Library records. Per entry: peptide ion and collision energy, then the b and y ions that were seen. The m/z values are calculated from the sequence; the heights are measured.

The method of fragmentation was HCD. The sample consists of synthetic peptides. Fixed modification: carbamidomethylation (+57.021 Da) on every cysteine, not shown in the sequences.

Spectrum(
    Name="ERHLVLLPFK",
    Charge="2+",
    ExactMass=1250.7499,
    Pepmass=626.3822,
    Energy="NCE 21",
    moz=[1105.652, 966.614, 861.531, 748.446, 716.471, 635.362, 617.402, 561.861, 553.329, 504.318, 479.795, 431.269, 391.234, 286.151, 147.113],
    height=[13.0, 8.0, 81.0, 14.0, 4.0, 8.0, 100.0, 38.0, 10.0, 16.0, 11.0, 8.0, 87.0, 9.0, 15.0],
    ion=["b9", "y8", "b7", "b6", "y6", "b5", "y5", "y9^2+", "b9^2+", "y4", "b8^2+", "b7^2+", "y3", "b2", "y1"]
)

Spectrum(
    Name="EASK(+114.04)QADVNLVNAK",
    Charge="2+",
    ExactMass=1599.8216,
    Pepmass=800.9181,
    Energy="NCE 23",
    moz=[1454.723, 1383.686, 1313.717, 1269.643, 1170.575, 1071.579, 1057.491, 943.521, 872.484, 844.380, 757.457, 736.397, 729.353, 727.865, 700.878, 692.347, 658.388, 657.362, 544.345, 530.257, 431.261, 332.193, 218.150, 147.113],
    height=[4.0, 8.0, 3.0, 27.0, 11.0, 76.0, 6.0, 95.0, 47.0, 12.0, 29.0, 13.0, 18.0, 9.0, 100.0, 9.0, 32.0, 46.0, 14.0, 16.0, 29.0, 62.0, 13.0, 9.0],
    ion=["b13", "b12", "y11", "b11", "b10", "y10", "b9", "y9", "y8", "b7", "y7", "y13^2+", "b6", "b13^2+", "y12^2+", "b12^2+", "y6", "y11^2+", "y5", "b4", "y4", "y3", "y2", "y1"]
)

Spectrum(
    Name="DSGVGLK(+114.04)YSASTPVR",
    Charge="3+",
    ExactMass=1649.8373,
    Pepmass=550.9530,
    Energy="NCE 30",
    moz=[1122.590, 1021.495, 934.463, 880.452, 771.400, 724.896, 717.389, 696.386, 646.852, 630.357, 618.341, 561.799, 559.320, 529.262, 511.251, 472.288, 440.730, 416.178, 371.240, 359.156, 274.187, 260.088, 236.648, 203.066, 186.124, 175.119],
    height=[8.0, 2.0, 4.0, 66.0, 14.0, 11.0, 85.0, 6.0, 25.0, 67.0, 9.0, 39.0, 100.0, 15.0, 8.0, 32.0, 2.0, 9.0, 70.0, 18.0, 3.0, 33.0, 3.0, 21.0, 9.0, 15.0],
    ion=["y9", "b9", "b8", "y8", "b7", "y13^2+", "y7", "y12^2+", "y11^2+", "y6", "y10^2+", "y9^2+", "y5", "b6", "b9^2+", "y4", "y8^2+", "b5", "y3", "b4", "y2", "b3", "y4^2+", "b2", "y3^2+", "y1"]
)

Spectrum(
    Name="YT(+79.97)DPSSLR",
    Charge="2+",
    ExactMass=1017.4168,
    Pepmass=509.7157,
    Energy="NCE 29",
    moz=[855.361, 674.347, 559.320, 462.267, 460.112, 375.235, 345.085, 288.203, 280.164, 175.119],
    height=[1.0, 20.0, 100.0, 6.0, 2.0, 3.0, 3.0, 2.0, 15.0, 3.0],
    ion=["y7", "y6", "y5", "y4", "b3", "y3", "b2", "y2", "y5^2+", "y1"]
)

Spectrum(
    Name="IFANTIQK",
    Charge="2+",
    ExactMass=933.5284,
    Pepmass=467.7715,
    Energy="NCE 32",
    moz=[821.452, 674.383, 603.346, 547.287, 489.303, 411.229, 388.255, 332.197, 275.171, 261.160, 147.113],
    height=[62.0, 100.0, 18.0, 5.0, 11.0, 3.0, 10.0, 2.0, 29.0, 23.0, 15.0],
    ion=["y7", "y6", "y5", "b5", "y4", "y7^2+", "y3", "b3", "y2", "b2", "y1"]
)

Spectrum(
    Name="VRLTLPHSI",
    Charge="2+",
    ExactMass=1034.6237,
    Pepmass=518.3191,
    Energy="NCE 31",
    moz=[817.504, 780.461, 680.445, 583.393, 470.309, 452.772, 409.256, 356.193, 340.726, 292.200, 256.177, 219.134, 132.102, 110.071],
    height=[15.0, 2.0, 17.0, 100.0, 7.0, 42.0, 47.0, 7.0, 15.0, 2.0, 2.0, 11.0, 3.0, 10.0],
    ion=["b7", "y7", "b6", "b5", "b4", "b8^2+", "b7^2+", "y3", "b6^2+", "b5^2+", "b2", "y2", "y1", "Imm-H"]
)

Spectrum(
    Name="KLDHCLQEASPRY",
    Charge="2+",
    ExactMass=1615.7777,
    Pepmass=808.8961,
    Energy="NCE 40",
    moz=[1488.690, 1375.606, 1260.579, 1182.557, 1123.520, 1095.525, 963.489, 895.445, 850.405, 767.387, 722.347, 688.307, 654.303, 640.309, 630.793, 593.304, 522.267, 494.272, 435.235, 357.213, 338.182, 242.186, 182.081],
    height=[3.0, 12.0, 29.0, 3.0, 100.0, 3.0, 77.0, 5.0, 58.0, 9.0, 43.0, 7.0, 17.0, 3.0, 18.0, 65.0, 33.0, 28.0, 37.0, 18.0, 9.0, 6.0, 3.0],
    ion=["y12", "y11", "y10", "b10", "y9", "b9", "y8", "b7", "y7", "b6", "y6", "y11^2+", "b5", "b11^2+", "y10^2+", "y5", "y4", "b4", "y3", "b3", "y2", "b2", "y1"]
)

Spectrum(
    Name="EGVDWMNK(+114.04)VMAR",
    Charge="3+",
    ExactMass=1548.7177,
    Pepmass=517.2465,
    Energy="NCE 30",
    moz=[963.486, 832.446, 718.403, 710.845, 632.800, 575.286, 482.247, 476.265, 416.727, 377.197, 359.705, 286.140, 246.156, 238.636, 189.102, 187.071, 175.119],
    height=[14.0, 27.0, 15.0, 2.0, 11.0, 14.0, 17.0, 84.0, 18.0, 100.0, 16.0, 1.0, 24.0, 2.0, 1.0, 6.0, 18.0],
    ion=["y7", "y6", "y5", "y11^2+", "y9^2+", "y8^2+", "y7^2+", "y4", "y6^2+", "y3", "y5^2+", "b3", "y2", "y4^2+", "y3^2+", "b2", "y1"]
)

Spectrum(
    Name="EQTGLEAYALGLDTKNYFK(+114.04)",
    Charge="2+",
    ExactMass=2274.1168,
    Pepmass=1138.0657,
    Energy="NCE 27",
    moz=[1916.975, 1867.907, 1746.870, 1704.844, 1617.827, 1546.790, 1383.727, 1361.658, 1312.690, 1246.631, 1199.605, 1142.584, 1133.547, 1076.526, 1073.544, 1029.500, 1009.515, 963.442, 958.991, 934.457, 930.481, 914.473, 892.405, 813.425, 729.341, 685.330, 658.304, 600.306, 571.287, 529.262, 416.178, 408.224, 359.156, 261.156, 258.108],
    height=[3.0, 6.0, 16.0, 3.0, 28.0, 36.0, 61.0, 4.0, 60.0, 5.0, 100.0, 19.0, 7.0, 16.0, 5.0, 36.0, 17.0, 22.0, 4.0, 3.0, 3.0, 32.0, 17.0, 12.0, 17.0, 14.0, 14.0, 2.0, 14.0, 15.0, 7.0, 49.0, 5.0, 49.0, 10.0],
    ion=["y16", "b17", "y14", "b16", "y13", "y12", "y11", "b13", "y10", "b12", "y9", "y8", "b11", "b10", "y18^2+", "y7", "y17^2+", "b9", "y16^2+", "b17^2+", "y15^2+", "y6", "b8", "y5", "b7", "y4", "b6", "y9^2+", "y3", "b5", "b4", "y2", "b3", "y1", "b2"]
)

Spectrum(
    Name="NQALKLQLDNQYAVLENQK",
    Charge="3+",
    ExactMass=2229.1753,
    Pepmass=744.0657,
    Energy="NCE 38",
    moz=[1266.680, 1206.611, 1138.621, 1092.568, 1024.579, 964.510, 909.552, 801.446, 796.468, 730.409, 668.409, 633.844, 631.341, 555.325, 518.257, 512.793, 427.230, 389.214, 314.146, 275.171, 243.109, 195.111, 147.113],
    height=[1.0, 2.0, 5.0, 1.0, 12.0, 20.0, 4.0, 50.0, 10.0, 40.0, 12.0, 8.0, 58.0, 1.0, 38.0, 3.0, 12.0, 50.0, 58.0, 16.0, 100.0, 4.0, 10.0],
    ion=["b11", "y10", "b10", "y9", "b9", "y8", "b8", "y7", "b7", "y6", "b6", "b11^2+", "y5", "b5", "y4", "b9^2+", "b4", "y3", "b3", "y2", "b2", "y3^2+", "y1"]
)

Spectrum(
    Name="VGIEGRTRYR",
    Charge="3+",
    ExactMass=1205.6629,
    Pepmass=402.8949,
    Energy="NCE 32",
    moz=[595.331, 554.305, 525.794, 516.783, 469.252, 435.251, 404.730, 338.182, 298.169, 175.119, 157.097],
    height=[2.1, 100.0, 19.2, 3.2, 16.0, 3.2, 25.5, 5.3, 2.1, 13.8, 6.4],
    ion=["y4", "y9^2+", "y8^2+", "b9^2+", "y7^2+", "b8^2+", "y6^2+", "y2", "y4^2+", "y1", "b2"]
)

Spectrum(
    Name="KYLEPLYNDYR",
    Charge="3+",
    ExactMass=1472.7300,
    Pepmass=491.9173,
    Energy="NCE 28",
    moz=[940.452, 907.492, 843.400, 744.429, 730.315, 631.345, 567.252, 534.292, 470.730, 453.209, 405.250, 365.661, 338.182, 316.176, 284.130, 267.650, 175.119],
    height=[3.0, 6.0, 5.0, 69.0, 100.0, 49.0, 81.0, 69.0, 10.0, 20.0, 7.0, 18.0, 56.0, 7.0, 3.0, 3.0, 6.0],
    ion=["y7", "b7", "y6", "b6", "y5", "b5", "y4", "b4", "y7^2+", "y3", "b3", "y5^2+", "y2", "b5^2+", "y4^2+", "b4^2+", "y1"]
)

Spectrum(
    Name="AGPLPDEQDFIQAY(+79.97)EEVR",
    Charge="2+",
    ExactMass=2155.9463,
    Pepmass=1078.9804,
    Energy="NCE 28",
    moz=[1818.758, 1606.678, 1349.577, 1311.622, 1234.550, 1183.563, 1087.482, 1070.479, 1014.951, 974.398, 966.425, 923.411, 909.883, 846.339, 808.384, 775.302, 680.325, 551.282, 532.273, 339.203, 274.187, 226.119, 175.119],
    height=[58.0, 8.0, 32.0, 6.0, 34.0, 6.0, 29.0, 35.0, 23.0, 20.0, 75.0, 6.0, 100.0, 45.0, 4.0, 18.0, 8.0, 5.0, 9.0, 20.0, 15.0, 95.0, 26.0],
    ion=["y14", "y12", "y10", "b12", "y9", "b11", "y8", "b10", "y16^2+", "y7", "y15^2+", "b9", "y14^2+", "y6", "b8", "y5", "b7", "b6", "y4", "b4", "y2", "b3", "y1"]
)

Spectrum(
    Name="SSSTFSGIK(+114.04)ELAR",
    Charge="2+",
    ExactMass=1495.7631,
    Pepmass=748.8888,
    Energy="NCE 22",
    moz=[1322.659, 1251.622, 1235.674, 1138.537, 1134.627, 1009.495, 987.558, 900.526, 843.505, 767.357, 730.421, 705.373, 661.857, 654.273, 618.341, 597.251, 567.817, 510.219, 494.283, 488.283, 363.151, 359.240, 246.156, 175.119, 175.071],
    height=[16.0, 12.0, 6.0, 8.0, 32.0, 16.0, 100.0, 65.0, 14.0, 16.0, 57.0, 8.0, 54.0, 5.0, 27.0, 11.0, 17.0, 13.0, 4.0, 21.0, 10.0, 11.0, 20.0, 16.0, 2.0],
    ion=["b12", "b11", "y10", "b10", "y9", "b9", "y8", "y7", "y6", "b8", "y5", "y12^2+", "y11^2+", "b7", "y10^2+", "b6", "y9^2+", "b5", "y8^2+", "y4", "b4", "y3", "y2", "y1", "b2"]
)